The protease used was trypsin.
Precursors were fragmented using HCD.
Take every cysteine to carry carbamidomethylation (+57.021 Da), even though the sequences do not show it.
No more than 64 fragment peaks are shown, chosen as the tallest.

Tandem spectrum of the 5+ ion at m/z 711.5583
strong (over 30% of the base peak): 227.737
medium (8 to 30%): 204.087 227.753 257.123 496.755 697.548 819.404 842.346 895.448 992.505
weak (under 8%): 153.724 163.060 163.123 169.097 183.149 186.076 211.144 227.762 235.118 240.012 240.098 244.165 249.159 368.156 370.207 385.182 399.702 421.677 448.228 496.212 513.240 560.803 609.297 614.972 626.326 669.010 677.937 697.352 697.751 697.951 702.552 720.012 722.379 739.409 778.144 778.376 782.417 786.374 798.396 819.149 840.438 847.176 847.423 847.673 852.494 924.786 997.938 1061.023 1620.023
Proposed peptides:
1) APIYISHPENPSKPSPCSAGETLKPPPPSEGSPK | 0.60
Fragment annotation:
y10 2+	496.76
y10	992.51
y33 5+ M+1	697.55
y9	895.45
b2	169.10
y8	798.40
y27 3+	924.79
y33 5+	697.35
y9 2+	448.23
y33 5+ M+2	697.75
y8 2+	399.70
y33 5+ M+3	697.95
y2	244.17
y4-H2O	370.21
y32 5+	677.94
y11 2+	560.80
b7	782.42
Further peaks fit a co-eluting peptide: QQQQLLIQQQQQQQQQPQQNHMS/4 at m/z 712.10, with b2 257.12, b3 385.18, b4 513.24, b5 626.33, b6 739.41, b7 852.49